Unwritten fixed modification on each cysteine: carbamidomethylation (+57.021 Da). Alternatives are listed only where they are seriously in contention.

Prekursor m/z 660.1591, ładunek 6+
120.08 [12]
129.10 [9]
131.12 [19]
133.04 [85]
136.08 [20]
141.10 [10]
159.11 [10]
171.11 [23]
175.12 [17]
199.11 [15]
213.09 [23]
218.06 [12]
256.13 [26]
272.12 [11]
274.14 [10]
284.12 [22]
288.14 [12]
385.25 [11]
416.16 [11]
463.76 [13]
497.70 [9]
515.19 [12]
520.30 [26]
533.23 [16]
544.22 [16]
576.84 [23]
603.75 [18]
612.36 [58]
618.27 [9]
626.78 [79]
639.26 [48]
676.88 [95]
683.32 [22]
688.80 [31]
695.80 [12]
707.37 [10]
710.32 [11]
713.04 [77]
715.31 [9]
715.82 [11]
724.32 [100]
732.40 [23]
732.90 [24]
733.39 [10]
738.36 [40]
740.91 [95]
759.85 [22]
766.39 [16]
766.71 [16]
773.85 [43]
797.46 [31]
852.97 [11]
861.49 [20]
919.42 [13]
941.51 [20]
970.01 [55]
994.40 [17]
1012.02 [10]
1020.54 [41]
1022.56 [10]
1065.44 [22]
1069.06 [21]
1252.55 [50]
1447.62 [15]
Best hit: APDAGGCLHADPDLGVLCPTGCQLQEALLQQERPIR [confident, 99%]
Mods: only the fixed ones
Precursor error: -0.7 ppm
Intensity explained: 71%
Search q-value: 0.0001
Species: Homo sapiens
Order taken from the database: A1-D3, A4-D11, P12-D13, Q30-R33, P34-I35
Fragment matches: 724.32 [b15^2]; 676.88 [y11^2]; 740.91 [y12^2]; 133.04 [imm. C(cam)]; 713.04 [y18^3]; 612.36 [y10^2]; 970.01 [y16^2]; 639.26 [b13^2]; 773.85 [b16^2]; 1020.54 [y17^2]; 797.46 [y13^2]; 256.13 [a3]; 520.30 [y8^2]; 732.90 [y12-NH3^2 isotope]; 732.40 [y12-NH3^2]; 171.11 [int(LG)]; 576.84 [y9^2]; 213.09 [int(PD)]; 1065.44 [b11]; 284.12 [b3]; 1069.06 [y18^2]; 941.51 [y15^2]; 861.49 [y14^2]; 175.12 [y1]; 544.22 [int(PTGCQ)]; 766.39 [y19^3]; 533.23 [b11^2]; 1447.62 [b15]; 199.11 [int(PT)]; 463.76 [y7^2]; 695.80 [b14^2]; 218.06 [int(GC)]; 416.16 [int(CPTG)]; 385.25 [y3]; 715.82 [b15-H2O^2 isotope]; 852.97 [y14-NH3^2]; 1012.02 [y17-NH3^2]; 141.10 [a2]; 715.31 [b15-H2O^2]

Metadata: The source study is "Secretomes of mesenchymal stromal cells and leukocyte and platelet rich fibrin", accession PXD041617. The specimen is from Homo sapiens. Conditions of this sample: material: L-PRF conditioned medium; extract: conditioned medium, 3 kDa ultrafiltration. Digestion was done with trypsin. MS instrument: LTQ Orbitrap Elite | fragmentation: HCD.